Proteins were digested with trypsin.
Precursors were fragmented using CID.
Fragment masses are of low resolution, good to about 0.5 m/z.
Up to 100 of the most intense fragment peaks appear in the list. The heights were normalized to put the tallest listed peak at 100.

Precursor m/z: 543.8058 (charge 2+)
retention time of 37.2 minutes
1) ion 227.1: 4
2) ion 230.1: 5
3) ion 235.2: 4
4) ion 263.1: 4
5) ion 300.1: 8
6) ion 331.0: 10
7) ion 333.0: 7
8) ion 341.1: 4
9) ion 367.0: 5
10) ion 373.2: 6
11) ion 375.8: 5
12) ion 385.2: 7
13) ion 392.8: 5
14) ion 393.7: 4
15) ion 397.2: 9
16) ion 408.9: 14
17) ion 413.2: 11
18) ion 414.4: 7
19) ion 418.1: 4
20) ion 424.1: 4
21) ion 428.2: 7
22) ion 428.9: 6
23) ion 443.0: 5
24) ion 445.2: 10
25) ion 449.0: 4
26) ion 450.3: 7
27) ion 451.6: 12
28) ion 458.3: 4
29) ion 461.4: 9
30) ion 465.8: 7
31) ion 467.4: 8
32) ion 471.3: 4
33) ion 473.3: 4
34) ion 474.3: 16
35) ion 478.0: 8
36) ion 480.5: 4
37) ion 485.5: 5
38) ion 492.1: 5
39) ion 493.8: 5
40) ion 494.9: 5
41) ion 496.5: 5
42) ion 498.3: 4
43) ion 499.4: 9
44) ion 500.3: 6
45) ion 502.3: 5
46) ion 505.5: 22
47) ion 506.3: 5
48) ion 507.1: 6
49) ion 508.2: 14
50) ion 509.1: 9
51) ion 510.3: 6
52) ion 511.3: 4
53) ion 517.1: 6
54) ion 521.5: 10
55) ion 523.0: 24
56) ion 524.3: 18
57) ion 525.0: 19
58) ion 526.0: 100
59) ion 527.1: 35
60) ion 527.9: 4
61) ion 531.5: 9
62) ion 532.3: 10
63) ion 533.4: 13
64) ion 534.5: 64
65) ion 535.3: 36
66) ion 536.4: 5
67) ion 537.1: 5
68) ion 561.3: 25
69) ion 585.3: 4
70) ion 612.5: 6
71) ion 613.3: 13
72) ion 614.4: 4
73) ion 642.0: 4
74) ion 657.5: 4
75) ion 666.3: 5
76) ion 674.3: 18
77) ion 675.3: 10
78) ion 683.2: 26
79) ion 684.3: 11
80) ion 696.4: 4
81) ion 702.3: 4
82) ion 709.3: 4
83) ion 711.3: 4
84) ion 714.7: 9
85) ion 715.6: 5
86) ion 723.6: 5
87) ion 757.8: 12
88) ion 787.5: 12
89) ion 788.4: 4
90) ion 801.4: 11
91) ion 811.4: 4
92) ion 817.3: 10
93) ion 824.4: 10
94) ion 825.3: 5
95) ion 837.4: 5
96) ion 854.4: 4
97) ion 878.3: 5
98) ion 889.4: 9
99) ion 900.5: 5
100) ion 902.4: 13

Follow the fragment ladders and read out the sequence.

Precursor record: m/z 543.8058 | charge 2+ | neutral mass 1085.597 Da.

The y ladder begins at 19.018 (water plus a proton) and is read from the C-terminus:
y? 373.2: +354.2 = a gap, not read here
y? 474.3: +101.1 = T
y? 561.3: +87.0 = S
y? 674.3: +113.0 = L/I
y? 787.5: +113.2 = L/I
y? 900.5: +113.0 = L/I
From: last y ion; to: whole peptide (MH+); difference: 186.1 = maybe W, or A + D, or E + G, or S + V; order not shown

Take a proton (1.007) as the start and read the b series from the N-terminus:
b? 300.1: +299.1 = maybe L/I + W; order not shown
b? 413.2: +113.1 = L/I
b? 613.3: +200.1 = maybe A + E, or L/I + S, or T + V; order not shown
b? 811.4: +198.1 = maybe P + T, or V + V; order not shown
What remains between the final b ion and the whole peptide (MH+, less water)? 257.2 = maybe A + W, or C(+57.02) + P, or E + K/Q, or R + T; order not shown

Joining the ladders at b 811.4 and y 373.2: 97.0 = P

Partial sequence: {186.1}LLLSTP{257.2}. Each L may be isoleucine.

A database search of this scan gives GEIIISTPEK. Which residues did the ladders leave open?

GE weighs 186.064, for the gap of 186.1.
EK weighs 257.138, for the gap of 257.2.
Peptide mass: 1085.597 Da (calculated).

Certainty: very high
Assigned peaks: y3 at 373.2 | y4 at 474.3 | y5 at 561.3 | y6 at 674.3 | y7 at 787.5 | y8 at 900.5 | b3 at 300.1 | b4 at 413.2 | b6 at 613.3 | b8 at 811.4 | b5-H2O at 508.2 | b7-H2O at 696.4 | precursor-H2O++ at 534.5 | b6 M+1 at 614.4 | y6 M+1 at 675.3 | y7 M+1 at 788.4